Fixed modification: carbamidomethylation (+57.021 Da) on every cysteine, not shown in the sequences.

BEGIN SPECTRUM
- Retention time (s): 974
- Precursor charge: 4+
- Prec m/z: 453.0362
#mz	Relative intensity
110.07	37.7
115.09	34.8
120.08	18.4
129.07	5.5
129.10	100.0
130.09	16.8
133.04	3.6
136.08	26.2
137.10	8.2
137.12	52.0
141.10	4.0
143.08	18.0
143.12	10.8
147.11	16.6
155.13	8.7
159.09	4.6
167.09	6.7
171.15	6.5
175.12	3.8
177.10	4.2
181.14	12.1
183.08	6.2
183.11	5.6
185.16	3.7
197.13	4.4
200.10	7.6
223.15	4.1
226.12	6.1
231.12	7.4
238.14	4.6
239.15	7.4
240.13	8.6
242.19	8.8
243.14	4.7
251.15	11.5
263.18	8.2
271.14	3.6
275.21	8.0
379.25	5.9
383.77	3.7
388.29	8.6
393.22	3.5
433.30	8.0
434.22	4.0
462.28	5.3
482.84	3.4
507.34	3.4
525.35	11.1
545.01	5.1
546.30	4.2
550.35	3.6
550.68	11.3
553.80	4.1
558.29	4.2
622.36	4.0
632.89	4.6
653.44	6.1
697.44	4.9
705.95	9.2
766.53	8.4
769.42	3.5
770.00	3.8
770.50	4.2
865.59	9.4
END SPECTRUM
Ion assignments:
  147.11 y1
  275.21 y2
  388.29 y3
  525.35 y4
  263.18 y4++
  653.44 y5
  766.53 y6
  383.77 y6++
  865.59 y7
  433.30 y7++
  482.84 y8++
  705.95 y12++
  770.00 y13++
  143.08 b2
  271.14 b3
  129.10 y1-H2O
  130.09 y1-NH3
  507.34 y4-H2O
  697.44 y12-NH3++
  115.09 a2
  243.14 a3
  110.07 imm. H
  120.08 imm. F
  770.50 y13++ 13C
Match: AAQKGFNKVVLKHLKK
ID confidence: 0.99
Mods: none; Molecular formula: C84H145N25O19; Monoisotopic mass: 1808.1149 Da; Matched intensity: 53%; Cleavages seen: 11 of 15; Protein: DNA-dependent protein kinase catalytic subunit (PRKDC, P78527); Position in protein: 821-836; Precursor neutral mass: 1808.116 Da

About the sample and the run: Organism of origin: Homo sapiens. Sample conditions: material: primary proximal tubular epithelial cells; method: SILAC spike-in (heavy reference), Q Exactive. Fragmentation = HCD.